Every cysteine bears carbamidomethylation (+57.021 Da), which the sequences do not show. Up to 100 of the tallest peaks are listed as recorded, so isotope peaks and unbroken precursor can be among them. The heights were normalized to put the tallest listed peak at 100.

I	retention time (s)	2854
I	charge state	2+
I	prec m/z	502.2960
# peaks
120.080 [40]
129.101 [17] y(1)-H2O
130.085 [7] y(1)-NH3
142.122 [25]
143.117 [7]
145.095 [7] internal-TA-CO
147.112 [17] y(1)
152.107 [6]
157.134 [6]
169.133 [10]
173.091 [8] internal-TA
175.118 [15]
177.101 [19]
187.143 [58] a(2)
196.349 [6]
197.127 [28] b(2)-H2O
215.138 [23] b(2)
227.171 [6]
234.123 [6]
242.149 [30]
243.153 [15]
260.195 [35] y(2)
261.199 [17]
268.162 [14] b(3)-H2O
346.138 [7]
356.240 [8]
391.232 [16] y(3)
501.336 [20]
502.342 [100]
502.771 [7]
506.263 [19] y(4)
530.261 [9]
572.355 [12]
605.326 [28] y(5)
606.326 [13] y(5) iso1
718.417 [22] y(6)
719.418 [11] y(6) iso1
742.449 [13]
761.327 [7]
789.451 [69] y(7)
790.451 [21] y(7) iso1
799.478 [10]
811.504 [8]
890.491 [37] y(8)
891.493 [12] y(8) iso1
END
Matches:
  LTALVDMIK (confidence 99%)
Modifications: none; Formula: C45H82N10O13S; Monoisotopic mass: 1002.5784 Da; Error: -0.9 ppm; Backbone bonds with an ion: 8 of 8

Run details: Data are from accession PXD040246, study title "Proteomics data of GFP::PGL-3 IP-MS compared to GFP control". Species sampled: Caenorhabditis elegans. Protein digestion was performed with trypsin. Spectra from Orbitrap Exploris 480, fragmentation method HCD.